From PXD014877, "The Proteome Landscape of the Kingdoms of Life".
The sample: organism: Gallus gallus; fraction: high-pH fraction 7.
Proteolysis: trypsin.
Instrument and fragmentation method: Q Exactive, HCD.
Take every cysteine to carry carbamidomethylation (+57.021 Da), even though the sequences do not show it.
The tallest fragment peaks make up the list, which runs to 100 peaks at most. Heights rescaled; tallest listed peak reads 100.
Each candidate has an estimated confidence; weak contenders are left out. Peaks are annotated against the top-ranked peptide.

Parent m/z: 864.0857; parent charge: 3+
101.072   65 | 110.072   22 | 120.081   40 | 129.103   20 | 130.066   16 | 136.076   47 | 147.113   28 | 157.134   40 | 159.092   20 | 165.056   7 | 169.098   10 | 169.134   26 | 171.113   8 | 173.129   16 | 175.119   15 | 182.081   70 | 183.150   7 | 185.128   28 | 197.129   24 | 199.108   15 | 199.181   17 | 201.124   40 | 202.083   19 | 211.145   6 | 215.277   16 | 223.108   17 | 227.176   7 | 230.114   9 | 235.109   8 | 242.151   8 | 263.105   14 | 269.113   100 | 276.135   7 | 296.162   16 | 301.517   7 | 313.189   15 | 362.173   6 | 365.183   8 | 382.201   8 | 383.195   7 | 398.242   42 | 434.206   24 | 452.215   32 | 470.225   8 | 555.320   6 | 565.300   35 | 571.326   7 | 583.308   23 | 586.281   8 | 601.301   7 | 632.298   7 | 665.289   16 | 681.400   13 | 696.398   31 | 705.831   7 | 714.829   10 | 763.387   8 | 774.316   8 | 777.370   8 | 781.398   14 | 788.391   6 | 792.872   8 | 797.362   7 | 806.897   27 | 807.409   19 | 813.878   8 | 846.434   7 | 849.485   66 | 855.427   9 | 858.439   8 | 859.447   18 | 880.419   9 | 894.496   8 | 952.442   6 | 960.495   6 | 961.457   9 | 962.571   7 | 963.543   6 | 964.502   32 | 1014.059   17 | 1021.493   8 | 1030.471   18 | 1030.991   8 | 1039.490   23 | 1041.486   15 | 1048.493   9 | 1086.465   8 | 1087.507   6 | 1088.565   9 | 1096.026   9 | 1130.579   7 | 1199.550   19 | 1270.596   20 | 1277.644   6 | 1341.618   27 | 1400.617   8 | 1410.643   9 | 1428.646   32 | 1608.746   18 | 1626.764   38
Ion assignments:
mz,ion
182.08,y1 +Y
269.11,y2 +S
382.20,y3 +I
964.50,y9
202.08,b2 +SN
797.36,b8
1086.47,b11 +MTG
1199.55,b12 +L
1270.60,b13 +A
1341.62,b14 +A
1428.65,b15 +S
714.83,b15++
1626.76,b17 +PT
813.88,b17++
961.46,b20++ +PPT
1048.49,b22++ +SS
1410.64,b15-H2O
705.83,b15-H2O++
1608.75,b17-H2O
952.44,b20-H2O++
1039.49,b22-H2O++
1096.03,b23-H2O++
230.11,int(AAS)
242.15,int(GLA)
296.16,int(PTP)
313.19,int(GLAA)
383.20,int(SPTP)
470.23,int(PPTSS)
583.31,int(PPTSSI)
110.07,imm(H)
136.08,imm(Y)
What it could be:
- SNSSGNLHMTGLAASPTPPTSSIISY (prob. 99%)
PTMs: none | Formula: C110H176N30O40S | Monoisotopic mass: 2589.2381 Da | Mass error: -1.1 ppm | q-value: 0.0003 | Source protein: non-specific serine/threonine protein kinase (TLK1, A0A8V0ZLU3) | Protein positions: 739-764